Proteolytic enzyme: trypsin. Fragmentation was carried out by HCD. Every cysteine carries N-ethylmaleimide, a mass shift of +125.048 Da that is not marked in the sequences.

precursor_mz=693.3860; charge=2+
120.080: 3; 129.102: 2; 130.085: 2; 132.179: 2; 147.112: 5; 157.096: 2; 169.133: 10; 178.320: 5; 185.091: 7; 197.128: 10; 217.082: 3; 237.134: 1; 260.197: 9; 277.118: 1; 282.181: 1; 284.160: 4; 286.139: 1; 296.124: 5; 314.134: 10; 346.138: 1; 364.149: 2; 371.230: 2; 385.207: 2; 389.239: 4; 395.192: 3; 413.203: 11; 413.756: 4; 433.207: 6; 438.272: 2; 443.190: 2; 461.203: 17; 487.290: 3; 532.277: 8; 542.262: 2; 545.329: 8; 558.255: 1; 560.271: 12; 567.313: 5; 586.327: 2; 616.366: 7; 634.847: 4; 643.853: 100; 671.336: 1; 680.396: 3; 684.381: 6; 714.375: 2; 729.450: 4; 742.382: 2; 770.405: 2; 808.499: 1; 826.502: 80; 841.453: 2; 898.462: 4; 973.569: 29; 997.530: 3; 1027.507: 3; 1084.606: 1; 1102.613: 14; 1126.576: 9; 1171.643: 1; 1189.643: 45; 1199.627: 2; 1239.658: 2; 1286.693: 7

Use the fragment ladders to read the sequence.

The precursor m/z of 693.3860 at charge 2+ translates to a neutral mass of 1384.757 Da.

y series, read from the C-terminus, beginning at water plus a proton (19.018):
y1 147.112: +128.094 = K
y2 260.197: +113.085 = L/I
y3 389.239: +129.042 = E
y? 545.329: +156.090 = a gap, perhaps R, or G + V
y? 616.366: +71.037 = A
y? 729.450: +113.084 = L/I
y? 826.502: +97.052 = P
y? 973.569: +147.067 = F
y? 1102.613: +129.044 = E
y? 1189.643: +87.030 = S
y? 1286.693: +97.050 = P
Subtract the last y ion from the whole peptide (MH+): 99.07 = V

b ladder, read from the N-terminal end, beginning with a proton (1.007):
b2 197.128: +196.121 = a gap, perhaps P + V
b3 284.160: +87.032 = S
b4 413.203: +129.043 = E
b5 560.271: +147.068 = F
b7 770.405: +210.134 = a gap, perhaps L/I + P
b? 898.462: +128.057 = a gap, perhaps Q, or A + G
b? 997.530: +99.068 = V
b? 1126.576: +129.046 = E
b? 1239.658: +113.082 = L/I
Spacing between the final b ion and MH+ minus water: 128.10 = K

Across the two ladders, b 898.462 to the complement of y 545.329: 57.02 = G

We match the spectrum to VPSEFPLAGVEIK, calculated mass 1384.760 Da. The masses do not tell L from I, so that choice is not read from the ladders.

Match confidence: secure, 99%
Identified fragments: 120.080 -> imm(F), 129.102 -> y1-H2O, 130.085 -> y1-NH3, 147.112 -> y1, 157.096 -> int(GV), 169.133 -> a2, 185.091 -> int(PS), 197.128 -> b2, 217.082 -> int(SE), 260.197 -> y2, 277.118 -> int(EF), 282.181 -> int(PLA), 284.160 -> b3, 286.139 -> int(GVE), 296.124 -> int(PSE-H2O), 314.134 -> int(PSE), 346.138 -> int(SEF-H2O), 364.149 -> int(SEF), 371.230 -> y3-H2O, 385.207 -> a4, 389.239 -> y3, 395.192 -> b4-H2O, 413.203 -> b4, 413.756 -> y8^2+, 438.272 -> int(PLAGV), 461.203 -> int(PSEF), 487.290 -> y9^2+, 532.277 -> a5, 542.262 -> b5-H2O, 545.329 -> y5, 558.255 -> int(PSEFP), 560.271 -> b5, 567.313 -> int(PLAGVE), 616.366 -> y6, 634.847 -> y12-H2O^2+, 643.853 -> y12^2+, 671.336 -> int(PSEFPL), 684.381 -> prec-H2O^2+, 729.450 -> y7, 770.405 -> b7, 808.499 -> y8-H2O, 826.502 -> y8, 898.462 -> b9, 973.569 -> y9, 997.530 -> b10, 1084.606 -> y10-H2O, 1102.613 -> y10, 1126.576 -> b11, 1171.643 -> y11-H2O, 1189.643 -> y11, 1239.658 -> b12, 1286.693 -> y12